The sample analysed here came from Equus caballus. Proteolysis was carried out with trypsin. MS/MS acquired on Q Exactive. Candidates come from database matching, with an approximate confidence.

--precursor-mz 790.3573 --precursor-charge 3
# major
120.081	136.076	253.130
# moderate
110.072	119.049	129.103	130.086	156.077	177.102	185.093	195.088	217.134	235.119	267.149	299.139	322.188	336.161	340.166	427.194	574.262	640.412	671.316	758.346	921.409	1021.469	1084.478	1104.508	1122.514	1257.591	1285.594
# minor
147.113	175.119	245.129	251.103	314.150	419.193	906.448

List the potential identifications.
FFTREPQDTYYYSPFSSPH (0.99)

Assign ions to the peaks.
110.072 imm(H); 120.081 imm(F); 136.076 imm(Y); 156.077 y1; 185.093 internal SP; 217.134 internal PF-CO; 235.119 y2-H2O; 245.129 internal PF; 251.103 internal YS; 253.130 y2; 267.149 a2; 336.161 y6^2+; 419.193 internal SPFS; 427.194 y4; 574.262 y5; 671.316 y6; 758.346 y7; 906.448 b7; 921.409 y8; 1021.469 b8; 1084.478 y9; 1104.508 b9-H2O; 1122.514 b9; 1257.591 a10; 1285.594 b10